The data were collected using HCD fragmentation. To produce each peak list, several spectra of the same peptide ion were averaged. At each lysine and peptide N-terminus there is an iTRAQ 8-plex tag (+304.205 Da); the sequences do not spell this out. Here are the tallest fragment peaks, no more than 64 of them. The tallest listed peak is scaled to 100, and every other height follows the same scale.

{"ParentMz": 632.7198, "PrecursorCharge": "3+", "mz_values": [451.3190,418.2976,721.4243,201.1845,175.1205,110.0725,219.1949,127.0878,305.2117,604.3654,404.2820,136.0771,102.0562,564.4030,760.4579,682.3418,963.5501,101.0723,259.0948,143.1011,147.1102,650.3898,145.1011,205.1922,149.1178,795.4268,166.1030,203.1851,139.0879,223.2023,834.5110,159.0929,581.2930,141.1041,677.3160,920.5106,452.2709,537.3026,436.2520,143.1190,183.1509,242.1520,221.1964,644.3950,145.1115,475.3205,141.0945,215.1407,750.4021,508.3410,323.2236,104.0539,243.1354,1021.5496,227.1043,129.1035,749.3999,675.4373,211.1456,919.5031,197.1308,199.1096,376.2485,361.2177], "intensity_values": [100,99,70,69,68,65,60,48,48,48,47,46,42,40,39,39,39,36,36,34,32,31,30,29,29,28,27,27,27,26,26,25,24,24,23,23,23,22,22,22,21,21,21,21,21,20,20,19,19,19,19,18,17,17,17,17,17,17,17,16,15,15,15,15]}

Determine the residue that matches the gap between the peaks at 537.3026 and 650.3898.
The observed gap, 113.0872, agrees with the residue mass of leucine or isoleucine (L/I), 113.0841.

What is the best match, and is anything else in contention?
MTIALELQQLK
Probability: 99%

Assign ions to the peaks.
[(451.3190, "y1 +K"), (564.4030, "y2 +L"), (436.2520, "b1 +M"), (537.3026, "b2 +T"), (650.3898, "b3 +I"), (721.4243, "b4 +A"), (834.5110, "b5 +L"), (963.5501, "b6 +E"), (675.4373, "y3-17"), (101.0723, "immonium Q"), (102.0562, "immonium E"), (104.0539, "immonium M"), (305.2117, "tag ion")]

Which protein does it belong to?
Uncharacterized ABC transporter ATP-binding protein YadG (yadG, P36879), residues 1 to 11.

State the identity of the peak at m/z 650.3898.
The annotation at m/z 650.3898 is b3, which stands for the first 3 residues (MTI), charge 1+.

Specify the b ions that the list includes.
b1, b2, b3, b4, b5 and b6.